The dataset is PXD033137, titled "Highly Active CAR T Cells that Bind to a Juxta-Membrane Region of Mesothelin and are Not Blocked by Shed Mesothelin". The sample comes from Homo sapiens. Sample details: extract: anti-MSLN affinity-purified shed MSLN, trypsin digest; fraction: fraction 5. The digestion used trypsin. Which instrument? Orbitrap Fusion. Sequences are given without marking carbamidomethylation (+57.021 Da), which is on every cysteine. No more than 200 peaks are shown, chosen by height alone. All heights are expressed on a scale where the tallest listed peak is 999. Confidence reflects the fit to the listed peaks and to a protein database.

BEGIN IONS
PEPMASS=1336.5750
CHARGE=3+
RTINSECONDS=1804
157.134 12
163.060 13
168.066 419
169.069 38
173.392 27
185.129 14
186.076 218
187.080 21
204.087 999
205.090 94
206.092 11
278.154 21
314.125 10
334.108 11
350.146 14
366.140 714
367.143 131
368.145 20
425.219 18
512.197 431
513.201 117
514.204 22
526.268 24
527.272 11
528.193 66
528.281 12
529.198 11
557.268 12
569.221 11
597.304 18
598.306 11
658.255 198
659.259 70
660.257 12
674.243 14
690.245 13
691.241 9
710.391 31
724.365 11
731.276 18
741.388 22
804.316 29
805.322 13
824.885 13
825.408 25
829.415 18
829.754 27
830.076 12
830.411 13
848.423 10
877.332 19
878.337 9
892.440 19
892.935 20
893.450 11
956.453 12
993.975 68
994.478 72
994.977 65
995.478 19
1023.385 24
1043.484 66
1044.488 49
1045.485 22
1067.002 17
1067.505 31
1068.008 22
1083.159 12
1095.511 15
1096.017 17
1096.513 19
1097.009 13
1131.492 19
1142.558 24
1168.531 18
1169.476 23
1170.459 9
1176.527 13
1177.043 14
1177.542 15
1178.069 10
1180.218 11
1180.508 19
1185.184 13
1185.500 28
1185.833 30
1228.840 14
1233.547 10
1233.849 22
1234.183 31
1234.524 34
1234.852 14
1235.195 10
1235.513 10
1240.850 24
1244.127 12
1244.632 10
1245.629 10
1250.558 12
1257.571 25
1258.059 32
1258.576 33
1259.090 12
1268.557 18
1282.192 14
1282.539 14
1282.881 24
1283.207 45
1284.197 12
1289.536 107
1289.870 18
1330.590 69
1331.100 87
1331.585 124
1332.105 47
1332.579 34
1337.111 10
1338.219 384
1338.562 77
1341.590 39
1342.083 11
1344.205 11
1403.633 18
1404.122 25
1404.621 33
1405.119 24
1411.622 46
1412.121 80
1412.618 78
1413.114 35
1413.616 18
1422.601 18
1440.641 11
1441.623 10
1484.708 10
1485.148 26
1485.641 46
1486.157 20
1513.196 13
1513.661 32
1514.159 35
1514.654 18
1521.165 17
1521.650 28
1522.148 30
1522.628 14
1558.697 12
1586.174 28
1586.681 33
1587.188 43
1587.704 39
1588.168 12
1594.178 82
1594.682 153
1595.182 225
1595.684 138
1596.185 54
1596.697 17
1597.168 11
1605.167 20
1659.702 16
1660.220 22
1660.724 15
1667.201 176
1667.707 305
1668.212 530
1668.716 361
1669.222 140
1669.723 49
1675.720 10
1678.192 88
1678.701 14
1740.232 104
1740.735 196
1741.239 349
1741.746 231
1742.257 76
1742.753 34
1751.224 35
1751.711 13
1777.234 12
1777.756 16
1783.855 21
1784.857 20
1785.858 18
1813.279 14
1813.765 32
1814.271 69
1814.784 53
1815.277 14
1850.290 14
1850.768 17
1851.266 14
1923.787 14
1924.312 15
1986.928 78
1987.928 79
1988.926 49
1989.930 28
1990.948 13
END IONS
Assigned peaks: a2+ at 157.134, HexNAc-2H2O at 168.066, HexNAc-2H2O M+1 at 169.069, b2+ at 185.129, HexNAc-H2O at 186.076, HexNAc-H2O M+1 at 187.080, HexNAc at 204.087, HexNAc M+1 at 205.090, HexNAc M+2 at 206.092, y2+ at 278.154, internal-SMD at 334.108, HexHexNAc at 366.140, HexHexNAc M+1 at 367.143, HexHexNAc M+2 at 368.145, y3+ at 425.219, HexHexNAcFuc at 512.197, HexHexNAcFuc M+1 at 513.201, HexHexNAcFuc M+2 at 514.204, y4+ at 526.268, y4+ M+1 at 527.272, Hex2HexNAc at 528.193, b5+ at 528.281, Hex2HexNAc M+1 at 529.198, y5+ at 597.304, y5+ M+1 at 598.306, y6+ at 710.391, b7-NH3+ at 724.365, b7+ at 741.388, y7+ at 825.408, y15-NH3++ at 848.423, Y0++ at 892.440, Y0++ M+1 at 892.935, y8+ at 956.453, Y1++ at 993.975, Y1++ M+1 at 994.478, Y1++ M+2 at 994.977, Y1++ M+3 at 995.478, y9+ at 1043.484, y9+ M+1 at 1044.488, y9+ M+2 at 1045.485, Y1+Fuc++ at 1067.002, Y1+Fuc++ M+1 at 1067.505, Y1+Fuc++ M+2 at 1068.008, Y2++ at 1095.511, Y2++ M+1 at 1096.017, Y2++ M+2 at 1096.513, Y2++ M+3 at 1097.009, y10+ at 1142.558, Y2+Fuc++ at 1168.531, Y3++ at 1176.527, Y4++ at 1257.571, Y0+ at 1783.855, Y0+ M+1 at 1784.857, Y0+ M+2 at 1785.858, Y1+ at 1986.928, Y1+ M+1 at 1987.928, Y1+ M+2 at 1988.926, Y1+ M+3 at 1989.930
Match: ALSQQNVSMDLATFMK plus an N-glycan near 2223 Da; its composition is open, taking the precursor as the M+1 isotope peak (confidence 90%)
Observed mass: 4006.703 Da